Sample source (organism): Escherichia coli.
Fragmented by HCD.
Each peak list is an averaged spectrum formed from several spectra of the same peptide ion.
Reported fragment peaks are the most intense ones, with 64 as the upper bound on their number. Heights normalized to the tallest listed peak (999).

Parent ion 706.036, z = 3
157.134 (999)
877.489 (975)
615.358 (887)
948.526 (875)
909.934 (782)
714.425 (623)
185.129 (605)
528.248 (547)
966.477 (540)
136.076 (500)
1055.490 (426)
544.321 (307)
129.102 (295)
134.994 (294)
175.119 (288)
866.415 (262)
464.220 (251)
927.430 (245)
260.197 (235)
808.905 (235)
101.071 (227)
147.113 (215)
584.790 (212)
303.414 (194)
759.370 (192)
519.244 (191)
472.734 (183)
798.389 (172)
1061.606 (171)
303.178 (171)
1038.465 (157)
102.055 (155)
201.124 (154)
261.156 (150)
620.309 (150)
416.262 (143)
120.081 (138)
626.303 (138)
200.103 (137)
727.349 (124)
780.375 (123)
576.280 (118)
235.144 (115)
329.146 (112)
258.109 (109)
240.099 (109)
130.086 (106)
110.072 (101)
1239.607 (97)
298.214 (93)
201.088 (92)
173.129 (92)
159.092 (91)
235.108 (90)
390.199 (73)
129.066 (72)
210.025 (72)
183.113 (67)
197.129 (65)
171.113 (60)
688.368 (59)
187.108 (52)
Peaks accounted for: y1 +R = 175.119, y2 +Q = 303.178, y3 +L = 416.262, y4 +Q = 544.321, y5 +A = 615.358, y6 +V = 714.425, y7 +Y = 877.489, y8 +A = 948.526, y9 +I = 1061.606, b5 = 626.303, b6 +T = 727.349, b7 +A = 798.389, b8 +E = 927.430, b8(2+) = 464.220, b9 +Q = 1055.490, b9(2+) = 528.248, b10(2+) +I = 584.790, b11 +A = 1239.607, b11(2+) = 620.309, b7-H2O = 780.375, b9-NH3 = 1038.465, b9-H2O(2+) = 519.244, b10-NH3(2+) = 576.280, a1 = 101.071, internal-IA-CO = 157.134, internal-VA = 171.113, internal-VT-CO = 173.129, internal-VT-H2O = 183.113, internal-IA = 185.129, internal-AQ = 200.103, internal-AE = 201.088, internal-VT = 201.124, internal-AY = 235.108, internal-EQ-H2O = 240.099, internal-EQ = 258.109, internal-AEQ = 329.146, imm. E = 102.055, imm. H = 110.072, imm. F = 120.081, imm. Y = 136.076
Assignment: QFHNVTAEQIAYVAQLQR (firm)
Modifications: none; Molecular formula: C94H146N28O28; Share of listed intensity explained: 72%; Cleavages seen: 13 of 17; Order not fixed by the main ion series: Q1-V5